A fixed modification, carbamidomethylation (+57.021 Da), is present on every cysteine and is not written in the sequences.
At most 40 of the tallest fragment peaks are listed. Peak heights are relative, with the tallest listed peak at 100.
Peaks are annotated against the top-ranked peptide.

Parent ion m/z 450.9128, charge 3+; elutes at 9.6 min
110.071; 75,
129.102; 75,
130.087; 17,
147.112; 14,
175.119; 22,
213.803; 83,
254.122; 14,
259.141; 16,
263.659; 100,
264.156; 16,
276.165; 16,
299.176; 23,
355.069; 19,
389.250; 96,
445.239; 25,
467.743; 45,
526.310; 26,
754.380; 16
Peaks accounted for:
175.12: y1 +R
276.17: y2 +T
389.25: y3 +L
526.31: y4 +H
263.66: y4^2
299.18: y5^2 +A
754.38: b6
259.14: y2-NH3
467.74: y8-H2O^2
254.12: b2-NH3
445.24: precursor-NH3^3
110.07: immonium H
Leading candidate: NRKPEEAHLTR
Conf.: confident
Mods: none | Error: +0.1 ppm | Protein: Uncharacterized protein (DPMN_120967, A0A9D4GLW1) | Residues: 174-184 | Measured neutral mass: 1349.717 Da | Residues the ladder does not order: N1-E6

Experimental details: Source species: Dreissena polymorpha. Digestion enzyme: trypsin. Tandem mass spectra were obtained on Q Exactive.